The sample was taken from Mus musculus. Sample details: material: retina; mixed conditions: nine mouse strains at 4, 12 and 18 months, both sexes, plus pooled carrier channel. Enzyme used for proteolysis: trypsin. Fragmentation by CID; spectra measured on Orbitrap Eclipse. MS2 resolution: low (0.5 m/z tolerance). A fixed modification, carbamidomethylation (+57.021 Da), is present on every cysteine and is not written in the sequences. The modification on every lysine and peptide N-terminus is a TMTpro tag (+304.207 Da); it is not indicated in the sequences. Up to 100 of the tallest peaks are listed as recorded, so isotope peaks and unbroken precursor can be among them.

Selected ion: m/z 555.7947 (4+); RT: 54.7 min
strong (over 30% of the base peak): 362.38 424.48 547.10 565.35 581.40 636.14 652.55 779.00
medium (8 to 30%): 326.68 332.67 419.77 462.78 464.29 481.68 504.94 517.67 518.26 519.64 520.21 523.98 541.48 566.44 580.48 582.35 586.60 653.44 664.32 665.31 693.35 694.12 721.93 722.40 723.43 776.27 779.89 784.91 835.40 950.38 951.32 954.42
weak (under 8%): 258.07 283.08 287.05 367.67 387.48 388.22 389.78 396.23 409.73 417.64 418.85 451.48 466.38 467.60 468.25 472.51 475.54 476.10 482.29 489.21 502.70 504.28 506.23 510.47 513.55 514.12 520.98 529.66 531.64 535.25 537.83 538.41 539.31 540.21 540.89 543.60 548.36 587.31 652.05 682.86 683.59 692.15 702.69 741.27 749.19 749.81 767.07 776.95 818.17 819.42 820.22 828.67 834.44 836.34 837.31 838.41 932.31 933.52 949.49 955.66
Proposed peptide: YLAADKDGNVTCER
Match confidence: confident, 99%
Elemental formula: C82[13C]14H156N22[15N]4O31S | Monoisotopic mass: 2219.1502 Da | Error: -0.2 ppm | Intensity explained: 41% | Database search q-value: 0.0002 | Measured neutral mass: 2219.150 Da | Stretches of unproven order: C12-R14
Annotated peaks: y5(2+) 332.67, b4(2+) 362.38, y3 464.29, b1 468.25, y4 565.35, y4+i 566.44, b2 581.40, b2+i 582.35, b6(2+) 636.14, b3 652.55, b3+i 653.44, y5 664.32, b7(2+) 693.35, b8(2+) 721.93, b4 723.43, b9(2+) 779.00, y11(2+) 784.91, y7 835.40, y7+i 836.34, b5 838.41, y8 950.38, y8+i 951.32